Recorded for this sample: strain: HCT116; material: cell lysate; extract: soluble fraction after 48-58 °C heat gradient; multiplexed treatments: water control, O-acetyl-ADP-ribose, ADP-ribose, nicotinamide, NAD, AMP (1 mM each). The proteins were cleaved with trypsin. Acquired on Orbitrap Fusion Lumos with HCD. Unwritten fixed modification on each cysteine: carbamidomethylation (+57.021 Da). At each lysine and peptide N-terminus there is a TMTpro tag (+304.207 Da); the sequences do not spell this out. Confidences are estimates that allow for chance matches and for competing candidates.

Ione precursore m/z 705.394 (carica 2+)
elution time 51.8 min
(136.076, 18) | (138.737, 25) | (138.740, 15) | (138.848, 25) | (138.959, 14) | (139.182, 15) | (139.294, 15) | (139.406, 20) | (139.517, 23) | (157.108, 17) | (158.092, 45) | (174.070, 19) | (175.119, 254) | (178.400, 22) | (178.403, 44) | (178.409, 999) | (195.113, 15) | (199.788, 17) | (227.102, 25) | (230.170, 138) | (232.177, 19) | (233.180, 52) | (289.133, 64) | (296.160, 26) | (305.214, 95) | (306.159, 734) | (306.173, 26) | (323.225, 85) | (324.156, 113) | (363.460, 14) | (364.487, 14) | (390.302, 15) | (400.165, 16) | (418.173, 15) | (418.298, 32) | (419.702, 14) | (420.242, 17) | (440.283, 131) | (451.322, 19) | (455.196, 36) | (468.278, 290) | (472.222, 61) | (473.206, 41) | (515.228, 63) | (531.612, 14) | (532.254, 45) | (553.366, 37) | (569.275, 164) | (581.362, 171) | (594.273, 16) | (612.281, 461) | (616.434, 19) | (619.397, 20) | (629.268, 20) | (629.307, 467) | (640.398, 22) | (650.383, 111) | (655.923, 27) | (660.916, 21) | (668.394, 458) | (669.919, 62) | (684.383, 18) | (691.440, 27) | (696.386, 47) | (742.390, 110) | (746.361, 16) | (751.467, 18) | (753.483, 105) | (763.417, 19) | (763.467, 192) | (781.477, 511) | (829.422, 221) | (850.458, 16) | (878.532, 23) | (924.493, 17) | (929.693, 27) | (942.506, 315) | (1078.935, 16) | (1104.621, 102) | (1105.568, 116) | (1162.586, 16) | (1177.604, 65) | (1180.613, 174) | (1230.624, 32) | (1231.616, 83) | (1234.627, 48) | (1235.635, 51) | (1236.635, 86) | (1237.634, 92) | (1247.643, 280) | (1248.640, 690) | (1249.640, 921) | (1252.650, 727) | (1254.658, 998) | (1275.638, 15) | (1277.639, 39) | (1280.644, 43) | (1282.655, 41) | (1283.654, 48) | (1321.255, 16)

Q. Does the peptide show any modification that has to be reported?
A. No, nothing to report.

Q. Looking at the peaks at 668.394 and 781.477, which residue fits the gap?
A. That is a gap of 113.083, so it matches leucine or isoleucine (L/I) (residue mass 113.084).

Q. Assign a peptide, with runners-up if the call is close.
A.
1. YLSLPPEMR (high)

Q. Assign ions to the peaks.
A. 136.076 -> immonium Y, 157.108 -> y1-H2O, 158.092 -> y1-NH3, 175.119 -> y1, 195.113 -> internal PP, 227.102 -> internal PE, 289.133 -> y2-NH3, 305.214 -> whole tag, 306.159 -> y2, 324.156 -> internal PPE, 418.173 -> y3-NH3, 440.283 -> a1, 455.196 -> internal PPEM, 468.278 -> b1, 515.228 -> y4-NH3, 532.254 -> y4, 553.366 -> a2, 581.362 -> b2, 612.281 -> y5-NH3, 629.307 -> y5, 640.398 -> a3, 650.383 -> b3-H2O, 668.394 -> b3, 696.386 -> prec-H2O^2, 742.390 -> y6, 753.483 -> a4, 763.467 -> b4-H2O, 781.477 -> b4, 829.422 -> y7, 878.532 -> b5, 924.493 -> y8-H2O, 942.506 -> y8, 1104.621 -> b7

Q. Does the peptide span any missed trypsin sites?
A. There are none.

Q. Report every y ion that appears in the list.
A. y1, y2, y4, y5, y6, y7 and y8.